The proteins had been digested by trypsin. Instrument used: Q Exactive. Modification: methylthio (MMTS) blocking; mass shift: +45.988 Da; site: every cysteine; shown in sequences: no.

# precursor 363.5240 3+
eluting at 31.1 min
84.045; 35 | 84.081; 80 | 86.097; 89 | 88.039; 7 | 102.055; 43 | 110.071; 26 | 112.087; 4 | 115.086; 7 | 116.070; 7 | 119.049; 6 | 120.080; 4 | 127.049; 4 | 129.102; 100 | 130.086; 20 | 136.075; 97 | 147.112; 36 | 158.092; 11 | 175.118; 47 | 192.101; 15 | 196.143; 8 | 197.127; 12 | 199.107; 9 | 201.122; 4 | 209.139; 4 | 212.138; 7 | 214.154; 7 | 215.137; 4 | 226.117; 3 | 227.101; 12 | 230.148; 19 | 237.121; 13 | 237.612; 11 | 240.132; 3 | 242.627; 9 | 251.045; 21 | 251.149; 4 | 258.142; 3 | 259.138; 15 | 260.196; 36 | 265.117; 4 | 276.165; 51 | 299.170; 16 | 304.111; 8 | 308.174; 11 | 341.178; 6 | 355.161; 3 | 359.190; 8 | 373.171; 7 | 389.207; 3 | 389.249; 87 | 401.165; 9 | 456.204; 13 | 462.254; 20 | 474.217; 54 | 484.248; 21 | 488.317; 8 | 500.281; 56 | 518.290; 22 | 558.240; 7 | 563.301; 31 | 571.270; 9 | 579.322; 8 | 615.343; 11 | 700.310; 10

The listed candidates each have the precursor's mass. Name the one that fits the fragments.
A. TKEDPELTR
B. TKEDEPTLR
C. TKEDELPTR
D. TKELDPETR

Candidate A, TKEDPELTR. Matched b and y ions by option: 12 for A, 9 for B, 8 for C and 4 for D.

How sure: firm, 99%
Peak labels: 175.118 y1, 276.165 y2, 389.249 y3, 518.290 y4, 615.343 y5, 308.174 y5(2+), 230.148 b2, 359.190 b3, 474.217 b4, 237.612 b4(2+), 571.270 b5, 700.310 b6, 158.092 y1-NH3, 259.138 y2-NH3, 500.281 y4-H2O, 299.170 y5-H2O(2+), 212.138 b2-H2O, 341.178 b3-H2O, 456.204 b4-H2O, 197.127 int(LT-H2O), 199.107 int(PE-CO), 215.137 int(LT), 227.101 int(PE), 240.132 int(KE-H2O), 258.142 int(KE), 355.161 int(KED-H2O), 373.171 int(KED), 84.045 imm(E-H2O), 84.081 imm(K-NH3), 86.097 imm(L/I), 88.039 imm(D), 102.055 imm(E), 112.087 imm(R-NH3)